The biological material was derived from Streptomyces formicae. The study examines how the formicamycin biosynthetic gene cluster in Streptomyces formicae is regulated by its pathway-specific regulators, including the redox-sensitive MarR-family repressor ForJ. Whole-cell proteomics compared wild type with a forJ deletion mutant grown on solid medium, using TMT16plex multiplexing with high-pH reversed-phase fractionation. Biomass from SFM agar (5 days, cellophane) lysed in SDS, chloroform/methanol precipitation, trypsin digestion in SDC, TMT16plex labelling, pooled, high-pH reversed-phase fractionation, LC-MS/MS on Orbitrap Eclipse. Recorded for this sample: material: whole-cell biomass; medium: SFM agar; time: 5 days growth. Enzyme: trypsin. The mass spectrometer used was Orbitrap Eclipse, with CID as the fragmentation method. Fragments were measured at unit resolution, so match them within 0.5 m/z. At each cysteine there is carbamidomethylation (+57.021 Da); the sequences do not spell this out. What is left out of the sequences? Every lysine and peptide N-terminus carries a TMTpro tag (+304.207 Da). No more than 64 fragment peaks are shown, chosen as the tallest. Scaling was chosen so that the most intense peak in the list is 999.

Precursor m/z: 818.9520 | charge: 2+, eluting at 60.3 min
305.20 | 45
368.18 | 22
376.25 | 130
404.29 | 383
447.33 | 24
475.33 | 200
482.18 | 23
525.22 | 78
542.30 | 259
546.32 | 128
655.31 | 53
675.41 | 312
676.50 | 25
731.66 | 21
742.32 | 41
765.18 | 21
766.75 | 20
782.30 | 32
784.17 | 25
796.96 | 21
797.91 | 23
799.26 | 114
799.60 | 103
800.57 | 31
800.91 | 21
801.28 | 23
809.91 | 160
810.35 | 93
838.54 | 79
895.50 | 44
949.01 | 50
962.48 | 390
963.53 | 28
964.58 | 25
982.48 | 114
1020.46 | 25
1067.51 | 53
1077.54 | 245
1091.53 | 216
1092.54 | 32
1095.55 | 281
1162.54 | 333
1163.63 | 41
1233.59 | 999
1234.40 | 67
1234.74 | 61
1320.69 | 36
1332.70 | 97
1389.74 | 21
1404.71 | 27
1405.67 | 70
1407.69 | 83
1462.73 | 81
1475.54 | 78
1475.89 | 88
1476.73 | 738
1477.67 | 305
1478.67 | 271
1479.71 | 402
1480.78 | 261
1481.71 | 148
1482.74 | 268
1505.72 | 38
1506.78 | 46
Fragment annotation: 376.25 = a1 | 404.29 = b1 | 447.33 = a2 | 475.33 = b2 | 525.22 = y5-NH3 | 542.30 = y5 | 546.32 = b3 | 655.31 = y6 | 675.41 = b4 | 676.50 = b4+i | 742.32 = y7 | 782.30 = y8-NH3 | 799.26 = y8 | 809.91 = p-H2O^2 | 838.54 = b5 | 895.50 = b6 | 962.48 = y9 | 963.53 = y9+i | 982.48 = b7 | 1067.51 = a8 | 1077.54 = b8-H2O | 1091.53 = y10 | 1092.54 = y10+i | 1095.55 = b8 | 1162.54 = y11 | 1163.63 = y11+i | 1233.59 = y12 | 1234.40 = y12+i | 1320.69 = b10 | 1462.73 = b12
Proposed peptide: VAAEYGSLPQAAR
Est. probability: 99%
Other contenders: nothing close
Mods: only the fixed ones | Backbone bonds with an ion: 10 of 12 | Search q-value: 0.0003 | From protein: Bifunctional uridylyltransferase/uridylyl-removing enzyme (glnD, A0A291QGY9) | Residues: 691-703 | Organism: Streptomyces formicae | Residues the ladder does not order: P9-Q10